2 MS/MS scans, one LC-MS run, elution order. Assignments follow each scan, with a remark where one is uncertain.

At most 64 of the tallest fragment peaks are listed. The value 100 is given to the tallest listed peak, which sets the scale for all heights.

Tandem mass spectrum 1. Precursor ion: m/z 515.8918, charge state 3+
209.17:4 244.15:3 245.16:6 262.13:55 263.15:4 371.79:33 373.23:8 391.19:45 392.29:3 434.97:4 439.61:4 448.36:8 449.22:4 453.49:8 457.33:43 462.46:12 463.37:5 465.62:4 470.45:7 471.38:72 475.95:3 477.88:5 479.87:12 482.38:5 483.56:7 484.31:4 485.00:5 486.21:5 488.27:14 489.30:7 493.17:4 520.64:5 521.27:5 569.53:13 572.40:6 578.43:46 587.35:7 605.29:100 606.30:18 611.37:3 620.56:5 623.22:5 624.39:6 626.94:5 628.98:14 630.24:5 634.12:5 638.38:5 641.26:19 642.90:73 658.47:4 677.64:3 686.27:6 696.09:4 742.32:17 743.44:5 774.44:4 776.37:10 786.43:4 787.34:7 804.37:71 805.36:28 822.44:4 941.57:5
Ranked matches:
* NRDEGS[-18.0106]YHVDESR | toss-up
* NRD[-18.0106]EGSYHVDESR | long shot
* NRDE[-18.0106]GSYHVDESR | long shot
Same sequence; the site is what is uncertain.
Observed mass: 1544.654 Da
Assigned peaks (best match): {"244.15": "y2-H2O+", "245.16": "y2-NH3+", "262.13": "y2+", "371.79": "y6++", "373.23": "y3-H2O+", "391.19": "y3+", "392.29": "y3+ 13C", "462.46": "b8-H2O++", "471.38": "b8++", "569.53": "b10-H2O++", "578.43": "b10++", "605.29": "y5+", "606.30": "y5+ 13C", "623.22": "b6-H2O+", "638.38": "y11++", "641.26": "b6+", "642.90": "b11++", "686.27": "b12++", "742.32": "y6+", "743.44": "y6+ 13C", "776.37": "a7+", "804.37": "b7+", "805.36": "b7+ 13C"}

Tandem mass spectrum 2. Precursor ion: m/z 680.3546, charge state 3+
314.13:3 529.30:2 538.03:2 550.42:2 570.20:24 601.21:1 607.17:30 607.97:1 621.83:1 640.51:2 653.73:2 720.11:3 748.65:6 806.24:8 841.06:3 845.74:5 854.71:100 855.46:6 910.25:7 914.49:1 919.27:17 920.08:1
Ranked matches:
* TTEPN[+0.9840]GLILFTHGKPQER | very likely
Modified residues: deamidation on N5 | Share of listed intensity explained: 85% | Bond coverage: 7 of 17 | Observed mass: 2038.042 Da | Order not fixed by the main ion series: F10-R18
Assigned peaks: {"314.13": "b3-H2O+", "550.42": "y9++", "570.20": "y15+++", "607.17": "y10++", "720.11": "y12++", "748.65": "y13++", "806.24": "y14++", "854.71": "y15++", "919.27": "y16++"}

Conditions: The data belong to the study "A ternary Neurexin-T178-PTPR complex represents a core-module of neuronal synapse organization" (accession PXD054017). The study's record names Mus musculus and Rattus norvegicus. Proteins were digested with trypsin. The technique used to fragment the peptides was CID. Fragment tolerance: 0.5 m/z.